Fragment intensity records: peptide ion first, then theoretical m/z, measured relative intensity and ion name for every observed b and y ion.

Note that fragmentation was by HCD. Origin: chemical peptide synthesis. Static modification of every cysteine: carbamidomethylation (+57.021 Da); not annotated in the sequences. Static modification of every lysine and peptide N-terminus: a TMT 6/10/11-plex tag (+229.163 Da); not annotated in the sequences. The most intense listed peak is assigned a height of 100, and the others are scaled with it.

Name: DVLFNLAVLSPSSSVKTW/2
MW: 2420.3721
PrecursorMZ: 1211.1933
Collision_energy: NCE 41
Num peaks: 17
345.197 100 b1
444.266 77 b2
557.350 62 b3
663.403 18 y3
704.418 29 b4
762.471 4 y4
818.461 43 b5
849.503 4 y5
931.545 19 b6
936.535 3 y6
1002.582 18 b7
1023.567 1 y7
1101.651 5 b8
1120.620 7 y8
1207.652 3 y9
1214.735 1 b9
1320.736 1 y10

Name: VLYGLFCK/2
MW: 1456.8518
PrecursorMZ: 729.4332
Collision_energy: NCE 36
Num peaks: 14
329.239 100 b1
376.276 31 y1
442.323 74 b2
536.306 42 y2
605.386 32 b3
662.407 36 b4
683.375 47 y3
775.492 31 b5
796.459 16 y4
853.480 60 y5
922.560 17 b6
1016.544 52 y6
1082.591 6 b7
1129.628 59 y7

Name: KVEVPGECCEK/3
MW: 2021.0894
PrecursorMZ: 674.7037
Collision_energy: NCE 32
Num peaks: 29
294.218 5 b1++
343.752 6 b2++
376.276 19 y1
408.273 100 b3++
413.193 7 y4++
457.807 79 b4++
477.715 1 y5++
505.318 14 y2
506.334 10 b5++
534.845 9 b6++
554.752 78 y7++
587.428 4 b1
599.366 25 b7++
604.286 6 y8++
665.349 24 y3
679.381 9 b8++
686.497 3 b2
815.539 26 b3
823.918 7 b10++
825.380 21 y4
914.608 35 b4
954.422 5 y5
1011.444 15 y6
1068.682 2 b6
1108.496 67 y7
1197.724 3 b7
1207.565 8 y8
1336.607 2 y9
1435.676 3 y10

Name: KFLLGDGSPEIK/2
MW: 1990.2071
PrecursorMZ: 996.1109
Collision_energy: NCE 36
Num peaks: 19
376.276 100 y1
489.360 43 y2
566.860 16 b6++
587.428 55 b1
715.455 53 y4
734.497 33 b2
751.935 20 b10++
847.581 38 b3
859.509 89 y6
960.665 28 b4
974.536 13 y7
1017.686 16 b5
1031.557 41 y8
1132.713 89 b6
1144.641 14 y9
1257.725 11 y10
1276.767 30 b8
1404.794 17 y11
1502.862 15 b10

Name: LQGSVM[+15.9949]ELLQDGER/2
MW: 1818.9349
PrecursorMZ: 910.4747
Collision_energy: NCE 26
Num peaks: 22
175.119 26 y1
304.162 1 y2
343.254 51 b1
361.183 100 y3
471.313 19 b2
476.210 5 y4
528.334 3 b3
604.269 4 y5
615.366 5 b4
714.435 9 b5
717.353 5 y6
830.437 12 y7
861.470 4 b6
959.479 4 y8
990.513 9 b7
1103.597 8 b8
1106.515 5 y9
1216.681 8 b9
1344.740 4 b10
1349.637 9 y12
1459.766 35 b11
1645.830 6 b13

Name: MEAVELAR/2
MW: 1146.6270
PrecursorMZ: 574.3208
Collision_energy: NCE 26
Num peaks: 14
175.119 67 y1
246.156 4 y2
359.240 59 y3
361.211 19 b1
488.283 5 y4
490.253 29 b2
561.290 14 b3
587.351 8 y5
658.388 28 y6
660.359 27 b4
787.431 25 y7
789.401 100 b5
902.485 43 b6
973.523 54 b7